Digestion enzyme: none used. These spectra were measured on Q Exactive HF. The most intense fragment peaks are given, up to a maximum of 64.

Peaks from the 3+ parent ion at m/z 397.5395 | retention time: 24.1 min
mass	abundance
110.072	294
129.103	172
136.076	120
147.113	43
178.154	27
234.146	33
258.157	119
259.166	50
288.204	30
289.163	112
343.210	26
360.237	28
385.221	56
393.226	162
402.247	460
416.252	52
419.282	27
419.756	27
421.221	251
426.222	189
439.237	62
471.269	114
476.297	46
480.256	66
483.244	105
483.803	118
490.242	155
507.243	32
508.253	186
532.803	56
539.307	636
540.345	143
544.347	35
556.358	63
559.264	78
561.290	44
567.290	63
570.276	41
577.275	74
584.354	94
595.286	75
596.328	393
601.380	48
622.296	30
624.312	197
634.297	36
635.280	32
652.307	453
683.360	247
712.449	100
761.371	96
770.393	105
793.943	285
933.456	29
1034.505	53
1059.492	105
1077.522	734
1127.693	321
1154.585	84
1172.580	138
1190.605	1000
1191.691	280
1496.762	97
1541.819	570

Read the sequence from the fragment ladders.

The precursor at m/z 397.5395 with charge 3+ has a neutral mass of 1189.597 Da.

Stepping through the y ions from the C-terminus, beginning from water plus a proton (19.018):
y2 288.204: +269.186 = maybe L/I + R; order not shown
y3 402.247: +114.043 = N
y4 539.307: +137.060 = H
y5 596.328: +57.021 = G
y6 683.360: +87.032 = S
y7 770.393: +87.033 = S
y8 933.456: +163.063 = Y
y9 1034.505: +101.049 = T
From the final y ion to the whole peptide (MH+): 156.10 = R

Start at 1.007 (a proton) and follow the b series from the N-terminus:
b2 258.157: +257.150 = maybe E + K, or R + T; order not shown
b3 421.221: +163.064 = Y
b4 508.253: +87.032 = S
b5 595.286: +87.033 = S
b6 652.307: +57.021 = G

Together the steps give RTYSSGHN<gap 269.186>, with each open stretch written as its mass.

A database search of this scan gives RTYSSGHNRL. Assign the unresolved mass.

Gap 269.186 -> RL (269.185)
Calculated mass 1189.595 Da; observed 1189.597 Da.

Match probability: 0.99
Fragment matches: 110.072 [immonium H] | 136.076 [immonium Y] | 258.157 [b(2)] | 288.204 [y(2)] | 385.221 [y(3)-NH3] | 393.226 [a(3)] | 402.247 [y(3)] | 421.221 [b(3)] | 480.256 [a(4)] | 490.242 [b(4)-H2O] | 508.253 [b(4)] | 539.307 [y(4)] | 567.290 [a(5)] | 577.275 [b(5)-H2O] | 595.286 [b(5)] | 596.328 [y(5)] | 624.312 [a(6)] | 634.297 [b(6)-H2O] | 635.280 [b(6)-NH3] | 652.307 [b(6)] | 683.360 [y(6)] | 770.393 [y(7)] | 933.456 [y(8)] | 1034.505 [y(9)] | 1190.605 [precursor]